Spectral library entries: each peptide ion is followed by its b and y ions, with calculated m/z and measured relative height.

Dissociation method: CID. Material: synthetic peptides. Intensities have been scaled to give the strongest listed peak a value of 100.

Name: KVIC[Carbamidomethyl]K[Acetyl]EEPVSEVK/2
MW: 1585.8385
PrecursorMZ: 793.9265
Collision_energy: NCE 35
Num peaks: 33
228.171 2 b2
246.181 18 y2
341.255 13 b3
375.224 5 y3
400.720 1 b6²⁺
458.735 2 y8²⁺
462.256 32 y4
465.242 1 b7²⁺
501.285 6 b4
513.768 5 b8²⁺
543.787 5 y9²⁺
561.324 4 y5
563.302 5 b9²⁺
606.818 6 b10²⁺
623.803 28 y10²⁺
658.377 100 y6
671.391 27 b5
680.345 32 y11²⁺
720.874 8 b12²⁺
729.879 73 y12²⁺
787.420 20 y7
800.433 8 b6
916.462 49 y8
929.476 72 b7
1026.529 2 b8
1086.568 37 y9
1125.597 41 b9
1212.629 11 b10
1246.598 56 y10
1341.672 48 b11
1359.682 50 y11
1440.740 29 b12
1458.751 17 y12

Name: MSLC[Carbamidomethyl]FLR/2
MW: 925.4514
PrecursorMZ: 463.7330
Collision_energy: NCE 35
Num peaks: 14
175.119 8 y1
219.080 26 b2
288.203 9 y2
298.155 1 y4²⁺
332.164 8 b3
354.697 39 y5²⁺
398.213 5 y6²⁺
435.271 32 y3
492.194 8 b4
595.302 73 y4
639.263 2 b5
708.386 100 y5
752.347 6 b6
795.418 80 y6

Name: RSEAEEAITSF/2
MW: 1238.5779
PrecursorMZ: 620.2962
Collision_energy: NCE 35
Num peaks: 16
253.118 28 y2
354.166 38 y3
387.175 3 b7²⁺
444.220 20 b4
467.250 9 y4
494.241 26 b9²⁺
537.757 18 b10²⁺
538.287 12 y5
573.263 7 b5
667.330 4 y6
702.305 9 b6
773.342 20 b7
796.372 3 y7
886.427 100 b8
987.474 45 b9
1074.506 9 b10

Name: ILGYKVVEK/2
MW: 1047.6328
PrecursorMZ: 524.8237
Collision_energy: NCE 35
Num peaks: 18
227.175 13 b2
276.155 17 y2
284.197 4 b3
375.224 3 y3
387.250 2 b7²⁺
411.740 50 y7²⁺
447.260 3 b4
451.771 2 b8²⁺
468.282 79 y8²⁺
474.292 7 y4
575.355 1 b5
602.387 9 y5
674.424 3 b6
765.451 7 y6
773.492 44 b7
822.472 100 y7
902.535 31 b8
935.556 8 y8

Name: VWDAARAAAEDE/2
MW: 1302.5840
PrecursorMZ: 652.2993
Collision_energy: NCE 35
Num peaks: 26
263.087 31 y2
286.155 17 b2
392.130 10 y3
401.182 11 b3
416.693 1 y8²⁺
421.219 1 b8²⁺
456.738 5 b9²⁺
463.167 42 y4
472.219 7 b4
521.259 20 b10²⁺
534.204 11 y5
543.256 9 b5
578.773 80 b11²⁺
602.765 9 y11²⁺
605.241 10 y6
699.357 17 b6
761.342 13 y7
770.394 15 b7
832.380 14 y8
841.432 100 b8
903.417 15 y9
912.469 56 b9
1018.444 43 y10
1041.511 63 b10
1156.538 9 b11
1204.523 2 y11

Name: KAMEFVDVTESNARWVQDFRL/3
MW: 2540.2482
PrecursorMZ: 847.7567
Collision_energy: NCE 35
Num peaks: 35
304.149 2 b5²⁺
331.180 1 b3
435.271 53 y3
460.222 2 b4
460.731 1 b8²⁺
550.298 2 y4
607.291 3 b5
652.847 2 y10²⁺
678.357 2 y5
696.363 14 y11²⁺
706.359 6 b6
760.884 3 y12²⁺
777.425 2 y6
789.883 2 b14²⁺
811.408 14 y13²⁺
821.386 11 b7
860.942 26 y14²⁺
882.922 1 b15²⁺
918.455 30 y15²⁺
920.455 7 b8
932.457 3 b16²⁺
963.505 4 y7
967.990 34 y16²⁺
996.486 3 b17²⁺
1021.502 2 b9
1041.524 49 y17²⁺
1053.999 100 b18²⁺
1106.045 35 y18²⁺
1119.606 2 y8
1127.533 2 b19²⁺
1150.545 8 b10
1171.565 52 y19²⁺
1205.584 2 b20²⁺
1207.084 65 y20²⁺
1351.620 2 b12

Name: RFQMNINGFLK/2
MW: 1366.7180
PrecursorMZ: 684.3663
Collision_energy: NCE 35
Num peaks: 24
260.197 19 y2
304.177 2 b2
346.211 4 y6²⁺
407.265 9 y3
432.235 11 b3
464.287 19 y4
481.237 44 b8²⁺
532.781 7 y9²⁺
554.771 11 b9²⁺
563.276 11 b4
578.330 17 y5
606.316 6 y10²⁺
611.313 9 b10²⁺
677.319 50 b5
691.414 4 y6
790.403 35 b6
805.457 6 y7
904.446 31 b7
936.497 7 y8
961.467 63 b8
1064.556 4 y9
1108.536 100 b9
1211.624 7 y10
1221.620 87 b10

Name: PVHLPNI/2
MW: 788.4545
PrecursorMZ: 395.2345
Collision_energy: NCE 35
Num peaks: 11
132.102 9 y1
246.145 4 y2
329.687 100 b6²⁺
334.187 10 b3
343.198 41 y3
447.271 29 b4
456.282 9 y4
544.324 5 b5
593.341 2 y5
658.367 36 b6
692.409 1 y6